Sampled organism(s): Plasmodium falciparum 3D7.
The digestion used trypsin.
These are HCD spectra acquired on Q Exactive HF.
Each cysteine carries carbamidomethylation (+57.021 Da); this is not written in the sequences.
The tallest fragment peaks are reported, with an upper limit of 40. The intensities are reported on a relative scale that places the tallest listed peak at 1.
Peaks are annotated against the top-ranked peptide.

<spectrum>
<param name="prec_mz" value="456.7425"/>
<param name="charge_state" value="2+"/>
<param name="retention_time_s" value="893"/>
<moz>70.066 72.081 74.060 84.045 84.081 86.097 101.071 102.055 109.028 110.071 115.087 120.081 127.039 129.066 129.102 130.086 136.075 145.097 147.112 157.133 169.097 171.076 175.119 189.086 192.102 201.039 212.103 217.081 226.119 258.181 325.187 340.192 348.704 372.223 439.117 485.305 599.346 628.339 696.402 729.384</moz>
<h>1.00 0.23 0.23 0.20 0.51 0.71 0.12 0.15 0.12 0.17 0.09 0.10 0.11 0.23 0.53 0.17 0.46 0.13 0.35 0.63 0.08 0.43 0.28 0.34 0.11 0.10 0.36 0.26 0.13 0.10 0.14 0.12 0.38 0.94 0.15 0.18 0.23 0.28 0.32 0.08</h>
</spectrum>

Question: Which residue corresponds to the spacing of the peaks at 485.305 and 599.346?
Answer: The residue mass of asparagine (N) is 114.043, which matches the gap of 114.041.

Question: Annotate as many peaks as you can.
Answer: 147.112: y1; 372.223: y4; 485.305: y5; 599.346: y6; 696.402: y7; 348.704: y7++; 217.081: b2; 129.102: y1-H2O; 130.086: y1-NH3; 340.192: y7-NH3++; 74.060: a1; 189.086: a2; 101.071: internal GA-CO; 129.066: internal GA; 212.103: internal PN; 226.119: internal PGA; 325.187: internal PNL; 70.066: imm. P; 84.081: imm. K-NH3; 86.097: imm. L/I

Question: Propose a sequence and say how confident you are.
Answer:
1. TDPNLPGAK - 99%